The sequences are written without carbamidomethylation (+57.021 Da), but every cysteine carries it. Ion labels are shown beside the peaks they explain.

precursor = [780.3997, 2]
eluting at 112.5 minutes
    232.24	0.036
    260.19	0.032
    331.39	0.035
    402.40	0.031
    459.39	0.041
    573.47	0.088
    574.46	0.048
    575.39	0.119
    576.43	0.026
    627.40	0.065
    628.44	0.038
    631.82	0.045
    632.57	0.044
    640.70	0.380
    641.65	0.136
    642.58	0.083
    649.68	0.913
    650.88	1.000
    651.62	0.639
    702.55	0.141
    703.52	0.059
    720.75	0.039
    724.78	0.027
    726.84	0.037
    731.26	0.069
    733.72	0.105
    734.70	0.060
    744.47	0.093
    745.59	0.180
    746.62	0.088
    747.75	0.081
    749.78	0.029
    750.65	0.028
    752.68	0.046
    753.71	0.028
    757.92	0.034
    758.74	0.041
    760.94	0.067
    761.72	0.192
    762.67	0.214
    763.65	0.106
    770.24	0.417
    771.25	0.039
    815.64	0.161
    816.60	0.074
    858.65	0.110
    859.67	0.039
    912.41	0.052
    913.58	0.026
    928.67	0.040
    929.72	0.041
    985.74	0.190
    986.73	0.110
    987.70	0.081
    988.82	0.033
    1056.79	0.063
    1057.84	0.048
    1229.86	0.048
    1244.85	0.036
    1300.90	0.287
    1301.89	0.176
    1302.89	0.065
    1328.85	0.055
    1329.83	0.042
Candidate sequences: none found
Measured neutral mass: 1558.785 Da

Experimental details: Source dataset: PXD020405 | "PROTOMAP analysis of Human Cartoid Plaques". The sample was taken from Homo sapiens. enzyme=trypsin. Fragmentation used: CID. Fragment masses are of low resolution, good to about 0.5 m/z.